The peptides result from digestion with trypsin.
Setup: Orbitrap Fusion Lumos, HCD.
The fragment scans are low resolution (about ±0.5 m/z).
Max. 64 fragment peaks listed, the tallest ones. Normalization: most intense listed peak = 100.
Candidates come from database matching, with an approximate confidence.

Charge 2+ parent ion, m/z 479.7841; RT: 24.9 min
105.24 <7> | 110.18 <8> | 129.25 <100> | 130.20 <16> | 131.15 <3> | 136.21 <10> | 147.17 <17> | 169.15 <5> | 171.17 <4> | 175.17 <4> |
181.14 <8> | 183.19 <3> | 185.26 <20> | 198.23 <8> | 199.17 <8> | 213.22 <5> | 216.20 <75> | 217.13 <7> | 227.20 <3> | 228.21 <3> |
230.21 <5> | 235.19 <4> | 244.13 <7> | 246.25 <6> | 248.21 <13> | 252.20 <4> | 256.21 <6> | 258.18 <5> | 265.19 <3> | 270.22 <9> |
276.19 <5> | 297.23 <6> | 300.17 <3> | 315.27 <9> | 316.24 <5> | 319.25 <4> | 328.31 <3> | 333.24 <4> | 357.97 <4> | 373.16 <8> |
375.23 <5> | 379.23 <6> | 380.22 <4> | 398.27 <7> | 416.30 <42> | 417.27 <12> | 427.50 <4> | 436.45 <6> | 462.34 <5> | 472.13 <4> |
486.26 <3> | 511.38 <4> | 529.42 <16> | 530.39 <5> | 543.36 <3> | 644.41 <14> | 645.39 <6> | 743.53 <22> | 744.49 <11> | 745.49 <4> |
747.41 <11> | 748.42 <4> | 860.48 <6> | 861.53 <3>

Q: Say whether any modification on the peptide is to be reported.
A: No reportable modification.

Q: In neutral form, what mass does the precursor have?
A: 957.554 Da [(m/z − 1.00728) × 2].

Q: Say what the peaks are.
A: 147.17 -> y(1); 248.21 -> y(2); 319.25 -> y(3); 416.30 -> y(4); 529.42 -> y(5); 265.19 -> y(5) 2+; 644.41 -> y(6); 743.53 -> y(7); 216.20 -> b(2); 315.27 -> b(3); 543.36 -> b(5); 129.25 -> y(1)-H2O; 230.21 -> y(2)-H2O; 398.27 -> y(4)-H2O; 511.38 -> y(5)-H2O; 198.23 -> b(2)-H2O; 199.17 -> b(2)-NH3; 297.23 -> b(3)-H2O; 417.27 -> y(4) isotope; 530.39 -> y(5) isotope; 645.39 -> y(6) isotope; 744.49 -> y(7) isotope

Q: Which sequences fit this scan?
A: SKVDLPATK (confidence 0.99)